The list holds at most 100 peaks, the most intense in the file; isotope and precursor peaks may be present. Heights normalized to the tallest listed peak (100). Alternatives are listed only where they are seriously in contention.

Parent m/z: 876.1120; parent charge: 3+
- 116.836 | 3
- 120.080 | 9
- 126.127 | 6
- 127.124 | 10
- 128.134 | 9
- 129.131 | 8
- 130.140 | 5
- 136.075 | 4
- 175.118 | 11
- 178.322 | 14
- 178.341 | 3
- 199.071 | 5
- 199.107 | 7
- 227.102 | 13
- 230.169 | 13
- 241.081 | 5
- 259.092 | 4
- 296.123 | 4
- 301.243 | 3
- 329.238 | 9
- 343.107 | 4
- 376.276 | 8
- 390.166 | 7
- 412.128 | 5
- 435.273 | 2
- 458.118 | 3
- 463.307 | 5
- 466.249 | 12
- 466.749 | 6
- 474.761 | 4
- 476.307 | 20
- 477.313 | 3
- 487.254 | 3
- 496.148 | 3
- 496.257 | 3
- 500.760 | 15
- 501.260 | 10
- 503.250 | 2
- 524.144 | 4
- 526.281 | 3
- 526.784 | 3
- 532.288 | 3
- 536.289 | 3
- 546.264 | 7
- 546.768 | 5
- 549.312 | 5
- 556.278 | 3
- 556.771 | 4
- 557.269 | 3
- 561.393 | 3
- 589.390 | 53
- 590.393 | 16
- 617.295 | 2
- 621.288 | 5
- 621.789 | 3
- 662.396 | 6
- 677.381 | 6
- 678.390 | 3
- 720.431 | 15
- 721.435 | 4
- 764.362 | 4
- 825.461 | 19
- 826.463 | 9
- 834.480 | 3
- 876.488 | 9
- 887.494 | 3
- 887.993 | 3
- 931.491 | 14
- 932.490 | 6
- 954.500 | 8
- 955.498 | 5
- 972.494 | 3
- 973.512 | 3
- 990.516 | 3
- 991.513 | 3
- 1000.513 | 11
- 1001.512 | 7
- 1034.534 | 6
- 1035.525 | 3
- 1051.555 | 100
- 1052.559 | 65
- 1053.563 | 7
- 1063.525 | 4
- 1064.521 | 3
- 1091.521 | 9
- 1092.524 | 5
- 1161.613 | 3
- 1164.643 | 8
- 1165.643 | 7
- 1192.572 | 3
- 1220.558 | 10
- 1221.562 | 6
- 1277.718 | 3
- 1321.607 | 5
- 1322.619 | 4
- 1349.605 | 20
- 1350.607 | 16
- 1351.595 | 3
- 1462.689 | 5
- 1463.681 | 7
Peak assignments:
y_1 +R 175.118
y_3 +FI 435.273
y_4 +N 549.312
y_5 +L 662.396
y_6 +Y 825.461
y_7 +E 954.500
y_8 +P 1051.555
y_8++ 526.281
y_9 +I 1164.643
y_10 +L 1277.718
b_1 +[TMT6plex]-V 329.238
b_2 +F 476.307
b_3 +I 589.390
b_4 +M 720.431
b_6 +D[Dehydrated]N 931.491
b_7 +C[Carbamidomethyl] 1091.521
b_8 +E 1220.558
b_9 +E 1349.605
b_10 +L 1462.689
y_4-NH3 532.288
y_8-NH3 1034.534
a_1 301.243
a_3 561.393
a_7 1063.525
a_8 1192.572
a_9 1321.607
int. PE-CO 199.107
int. PE 227.102
int. EE-H2O 241.081
int. EE 259.092
int. MD[Dehydrated]N 343.107
int. PEY 390.166
int. IPEY 503.250
int. PEYLN 617.295
int. PEYLNF 764.362
imm. F 120.080
imm. Y 136.075
tag ion 230.169
tag reporter 126.127
tag reporter 127.124
tag reporter 128.134
tag reporter 129.131
tag reporter 130.140
b_2 iso1 477.313
y_8++ iso1 526.784
b_3 iso1 590.393
b_4 iso1 721.435
y_6 iso1 826.463
b_6 iso1 932.490
y_7 iso1 955.498
y_8 iso1 1052.559
y_8 iso2 1053.563
a_7 iso1 1064.521
b_7 iso1 1092.524
y_9 iso1 1165.643
b_8 iso1 1221.562
a_9 iso1 1322.619
b_9 iso1 1350.607
b_10 iso1 1463.681
Best match: [TMT6plex]-VFIMD[Dehydrated]NC[Carbamidomethyl]EELIPEYLNFIR, highly likely, 85%
Elemental formula: C118[13C]4H185N26[15N]O33S2; Error: -1.2 ppm; Intensity explained: 75%; Residues whose order the peaks leave open: D5-N6, F17-I18

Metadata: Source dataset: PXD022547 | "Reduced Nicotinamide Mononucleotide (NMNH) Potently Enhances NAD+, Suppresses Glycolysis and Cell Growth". Sample: Homo sapiens. Recorded for this sample: material: cultured cells. Enzyme used for proteolysis: trypsin. Spectra from Orbitrap Fusion Lumos, fragmentation method HCD.